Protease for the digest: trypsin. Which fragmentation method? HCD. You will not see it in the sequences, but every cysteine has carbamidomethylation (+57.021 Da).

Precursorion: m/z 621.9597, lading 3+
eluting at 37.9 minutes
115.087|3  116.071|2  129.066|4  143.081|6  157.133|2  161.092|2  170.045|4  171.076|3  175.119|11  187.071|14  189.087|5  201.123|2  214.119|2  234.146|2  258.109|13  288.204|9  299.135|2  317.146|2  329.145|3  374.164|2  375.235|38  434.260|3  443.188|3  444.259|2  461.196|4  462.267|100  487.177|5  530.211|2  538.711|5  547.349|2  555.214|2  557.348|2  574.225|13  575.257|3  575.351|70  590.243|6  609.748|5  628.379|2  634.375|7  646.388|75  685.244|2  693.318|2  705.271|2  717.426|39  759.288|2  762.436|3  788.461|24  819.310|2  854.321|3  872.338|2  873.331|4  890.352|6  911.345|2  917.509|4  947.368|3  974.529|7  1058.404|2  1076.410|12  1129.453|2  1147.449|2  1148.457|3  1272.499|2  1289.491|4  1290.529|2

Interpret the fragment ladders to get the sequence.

The precursor, m/z 621.9597 with charge state 3+, has neutral mass 1862.857 Da.

For the y series, read from the C-terminus and start from water plus a proton (19.018):
y1 175.119: +156.101 = R
y2 288.204: +113.085 = L/I
y3 375.235: +87.031 = S
y4 462.267: +87.032 = S
y5 575.351: +113.084 = L/I
y6 646.388: +71.037 = A
y7 717.426: +71.038 = A
y8 788.461: +71.035 = A
y9 917.509: +129.048 = E
y10 974.529: +57.020 = G
Intact peptide (MH+) less the final y ion: 889.34 = an unassigned stretch

b ladder, starting at 1.007 for a proton, read from the N-terminus:
b2 189.087: +188.080 = tentatively G + M, or S + T, order unknown
b3 317.146: +128.059 = Q
b4 374.164: +57.018 = G
b5 461.196: +87.032 = S
b6 590.243: +129.047 = E
b7 705.271: +115.028 = D
b8 819.310: +114.039 = N
b9 890.352: +71.042 = A
b10 947.368: +57.016 = G
b11 1076.410: +129.042 = E
b12 1147.449: +71.039 = A

Putting the steps together: <gap 188.080>QGSEDNAGEAAALSSLR. This is not a full sequence. I and L are not distinguished.

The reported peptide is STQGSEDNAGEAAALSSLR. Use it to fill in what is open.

188.080: ST, 188.080 by calculation
The peptide's calculated mass is 1862.861 Da.

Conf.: 0.99
Fragment matches: 175.119 (y1); 288.204 (y2); 375.235 (y3); 462.267 (y4); 575.351 (y5); 646.388 (y6); 717.426 (y7); 788.461 (y8); 917.509 (y9); 974.529 (y10); 189.087 (b2); 317.146 (b3); 374.164 (b4); 461.196 (b5); 590.243 (b6); 705.271 (b7); 819.310 (b8); 890.352 (b9); 947.368 (b10); 1076.410 (b11); 1147.449 (b12); 444.259 (y4-H2O); 557.348 (y5-H2O); 628.379 (y6-H2O); 171.076 (b2-H2O); 299.135 (b3-H2O); 443.188 (b5-H2O); 872.338 (b9-H2O); 873.331 (b9-NH3); 1058.404 (b11-H2O); 1129.453 (b12-H2O); 1272.499 (b14-NH3); 161.092 (a2); 115.087 (AA-CO internal); 129.066 (AG internal); 143.081 (AA internal); 187.071 (GE internal); 201.123 (LS internal); 214.119 (AAA internal); 258.109 (AGE internal); 329.145 (AGEA internal); 1148.457 (b12 isotope)